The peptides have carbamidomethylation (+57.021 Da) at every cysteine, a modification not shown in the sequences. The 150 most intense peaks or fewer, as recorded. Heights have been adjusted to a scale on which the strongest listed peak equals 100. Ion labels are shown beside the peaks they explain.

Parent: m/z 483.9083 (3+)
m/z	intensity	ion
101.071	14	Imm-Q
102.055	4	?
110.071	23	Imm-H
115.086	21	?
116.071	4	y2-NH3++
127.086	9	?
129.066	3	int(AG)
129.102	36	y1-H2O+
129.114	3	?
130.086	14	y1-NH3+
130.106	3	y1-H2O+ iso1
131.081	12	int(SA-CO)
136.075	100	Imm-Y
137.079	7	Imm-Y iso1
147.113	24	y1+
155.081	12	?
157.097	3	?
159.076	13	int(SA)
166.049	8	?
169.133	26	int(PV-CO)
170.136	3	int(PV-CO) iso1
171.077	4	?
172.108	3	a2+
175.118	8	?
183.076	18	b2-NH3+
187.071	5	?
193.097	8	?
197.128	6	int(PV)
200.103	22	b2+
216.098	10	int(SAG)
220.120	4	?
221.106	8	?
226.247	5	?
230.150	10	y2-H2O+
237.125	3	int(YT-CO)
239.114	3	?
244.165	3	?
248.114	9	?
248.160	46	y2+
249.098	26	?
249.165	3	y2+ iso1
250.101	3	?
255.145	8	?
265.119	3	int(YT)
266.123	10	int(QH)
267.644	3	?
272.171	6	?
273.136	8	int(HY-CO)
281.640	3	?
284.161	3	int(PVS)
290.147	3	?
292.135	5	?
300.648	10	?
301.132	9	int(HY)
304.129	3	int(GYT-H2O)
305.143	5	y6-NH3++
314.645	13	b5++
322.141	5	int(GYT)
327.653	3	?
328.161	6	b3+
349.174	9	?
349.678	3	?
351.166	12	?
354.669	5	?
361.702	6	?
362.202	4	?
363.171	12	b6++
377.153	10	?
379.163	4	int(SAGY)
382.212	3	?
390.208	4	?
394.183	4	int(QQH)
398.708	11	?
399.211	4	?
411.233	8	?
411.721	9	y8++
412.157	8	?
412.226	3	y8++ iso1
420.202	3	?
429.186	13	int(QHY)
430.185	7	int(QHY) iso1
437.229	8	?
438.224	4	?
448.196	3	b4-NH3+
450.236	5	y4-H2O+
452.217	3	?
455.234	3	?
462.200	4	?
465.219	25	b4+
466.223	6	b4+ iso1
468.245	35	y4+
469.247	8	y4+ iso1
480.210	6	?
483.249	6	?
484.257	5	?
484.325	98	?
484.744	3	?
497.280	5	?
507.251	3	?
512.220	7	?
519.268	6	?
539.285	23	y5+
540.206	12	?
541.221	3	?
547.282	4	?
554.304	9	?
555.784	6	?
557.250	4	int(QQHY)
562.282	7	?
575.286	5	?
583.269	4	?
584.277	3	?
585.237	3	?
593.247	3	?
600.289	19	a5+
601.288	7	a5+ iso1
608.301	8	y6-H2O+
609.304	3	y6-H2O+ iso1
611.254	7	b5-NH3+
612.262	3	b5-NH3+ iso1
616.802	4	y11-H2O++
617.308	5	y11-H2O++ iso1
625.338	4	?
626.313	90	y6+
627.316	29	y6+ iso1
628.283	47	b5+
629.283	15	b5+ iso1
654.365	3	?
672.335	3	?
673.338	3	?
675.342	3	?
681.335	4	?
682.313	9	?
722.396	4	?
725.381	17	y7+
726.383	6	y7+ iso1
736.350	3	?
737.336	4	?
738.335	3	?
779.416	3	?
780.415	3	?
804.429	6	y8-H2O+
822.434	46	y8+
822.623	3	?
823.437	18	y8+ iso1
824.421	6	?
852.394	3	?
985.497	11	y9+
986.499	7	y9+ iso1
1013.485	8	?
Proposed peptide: AQQHYPVSAGYTK - 99%
Modifications: none; Precursor error: -1.2 ppm; Share of listed intensity explained: 63%; Bond coverage: 10 of 12; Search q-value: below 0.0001; Observed mass: 1448.703 Da; Residues the ladder does not order: A1-Q2, G10-Y11

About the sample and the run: Proteolytic enzyme: trypsin. Spectra from Orbitrap Exploris 480.